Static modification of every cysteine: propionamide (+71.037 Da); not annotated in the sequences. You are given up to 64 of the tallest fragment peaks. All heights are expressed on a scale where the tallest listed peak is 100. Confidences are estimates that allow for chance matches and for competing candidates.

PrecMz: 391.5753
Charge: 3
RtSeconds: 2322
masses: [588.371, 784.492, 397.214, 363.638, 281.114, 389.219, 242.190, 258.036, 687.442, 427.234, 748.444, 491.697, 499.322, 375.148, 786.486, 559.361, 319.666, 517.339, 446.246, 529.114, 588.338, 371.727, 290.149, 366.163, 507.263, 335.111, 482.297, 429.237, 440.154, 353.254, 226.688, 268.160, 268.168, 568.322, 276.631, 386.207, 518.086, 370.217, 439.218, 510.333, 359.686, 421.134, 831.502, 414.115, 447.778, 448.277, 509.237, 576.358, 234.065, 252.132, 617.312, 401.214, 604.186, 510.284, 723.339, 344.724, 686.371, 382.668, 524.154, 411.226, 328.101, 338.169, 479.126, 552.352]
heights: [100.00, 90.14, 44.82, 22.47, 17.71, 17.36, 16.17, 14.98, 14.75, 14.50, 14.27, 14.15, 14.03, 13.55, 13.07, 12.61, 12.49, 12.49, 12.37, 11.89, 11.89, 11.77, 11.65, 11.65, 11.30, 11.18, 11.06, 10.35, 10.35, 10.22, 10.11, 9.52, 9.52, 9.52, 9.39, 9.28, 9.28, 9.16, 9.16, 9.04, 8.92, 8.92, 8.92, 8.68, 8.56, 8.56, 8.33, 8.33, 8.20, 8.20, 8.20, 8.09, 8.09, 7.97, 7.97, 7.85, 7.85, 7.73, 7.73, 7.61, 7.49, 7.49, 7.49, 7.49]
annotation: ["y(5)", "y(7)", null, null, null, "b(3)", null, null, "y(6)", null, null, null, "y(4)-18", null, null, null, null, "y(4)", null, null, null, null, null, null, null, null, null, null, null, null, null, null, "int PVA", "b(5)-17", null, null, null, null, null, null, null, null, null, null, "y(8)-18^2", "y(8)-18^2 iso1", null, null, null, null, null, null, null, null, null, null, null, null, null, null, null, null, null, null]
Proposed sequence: IFQPVAELKK
Confidence: more likely than not

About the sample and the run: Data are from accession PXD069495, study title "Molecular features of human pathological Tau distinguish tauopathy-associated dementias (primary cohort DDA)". Biological source: Homo sapiens. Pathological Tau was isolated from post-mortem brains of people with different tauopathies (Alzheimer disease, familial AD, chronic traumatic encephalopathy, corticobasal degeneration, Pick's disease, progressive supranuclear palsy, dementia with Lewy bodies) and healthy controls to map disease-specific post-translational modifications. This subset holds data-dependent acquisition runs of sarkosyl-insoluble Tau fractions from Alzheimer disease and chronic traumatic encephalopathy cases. The sample: material: cerebral cortex; clinical group: Alzheimer disease; extract: sarkosyl-insoluble fraction. Digested with trypsin. The experiment used timsTOF Pro as its mass spectrometer.